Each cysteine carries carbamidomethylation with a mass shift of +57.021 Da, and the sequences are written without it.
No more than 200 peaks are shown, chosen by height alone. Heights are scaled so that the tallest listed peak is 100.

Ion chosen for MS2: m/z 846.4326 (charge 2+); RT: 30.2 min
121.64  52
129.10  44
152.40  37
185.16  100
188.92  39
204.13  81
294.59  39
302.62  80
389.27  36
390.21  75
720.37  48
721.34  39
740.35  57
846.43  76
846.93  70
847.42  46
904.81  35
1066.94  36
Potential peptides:
- VLSTDNDKVASATWGK [probable, 90%]
Modified residues: none; Theoretical neutral mass: 1690.8526 Da; Precursor mass error: -1.2 ppm; Bond coverage: 4 of 15; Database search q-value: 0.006; Protein: Eukaryotic translation initiation factor 3 subunit E (INT6, A0A1L9UX28); Protein's organism: Aspergillus brasiliensis; Stretches of unproven order: V1-L2, S3-V9, A10-T13, G15-K16
Peak assignments: 185.16 a2, 204.13 y2, 846.43 precursor^2+, 390.21 y3, 846.93 precursor^2+ 13C, 740.35 y14^2+, 720.37 y7, 129.10 y1-H2O

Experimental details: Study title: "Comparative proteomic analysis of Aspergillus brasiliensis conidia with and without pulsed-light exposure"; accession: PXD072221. Sample: Aspergillus brasiliensis CBS 101740. The peptides come from proteins digested with trypsin. Instrument = Q Exactive HF.